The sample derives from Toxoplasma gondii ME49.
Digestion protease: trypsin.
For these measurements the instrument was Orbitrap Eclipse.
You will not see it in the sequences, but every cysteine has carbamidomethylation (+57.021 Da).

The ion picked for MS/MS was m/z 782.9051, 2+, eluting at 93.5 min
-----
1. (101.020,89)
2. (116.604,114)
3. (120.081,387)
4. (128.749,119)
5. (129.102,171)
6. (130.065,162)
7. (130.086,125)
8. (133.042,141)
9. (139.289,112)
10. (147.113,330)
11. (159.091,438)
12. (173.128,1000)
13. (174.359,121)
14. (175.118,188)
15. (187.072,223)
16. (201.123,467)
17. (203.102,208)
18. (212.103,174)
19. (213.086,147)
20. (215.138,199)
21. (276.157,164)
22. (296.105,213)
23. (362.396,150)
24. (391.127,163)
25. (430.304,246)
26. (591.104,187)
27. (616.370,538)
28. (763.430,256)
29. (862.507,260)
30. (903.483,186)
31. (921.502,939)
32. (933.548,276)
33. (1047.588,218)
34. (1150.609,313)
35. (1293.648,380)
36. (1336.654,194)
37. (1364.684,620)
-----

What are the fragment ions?
y1 147.113, y2 276.157, y5 616.370, y7 862.507, y8 933.548, y9 1047.588, y11 1293.648, y12 1364.684, b2 201.123, y1-H2O 129.102, y1-NH3 130.086, a2 173.128, AD internal 187.072, immonium F 120.081

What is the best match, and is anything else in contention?
TVADMNAFVQLVEK (almost certain)

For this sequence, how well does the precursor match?
A theoretical m/z of 782.9056 puts the error at -0.7 ppm.

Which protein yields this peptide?
Protein-serine/threonine kinase (TGME49_318560, A0A125YPJ8), residues 177 to 190.

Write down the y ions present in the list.
y1, y2, y5, y7, y8, y9, y11 and y12.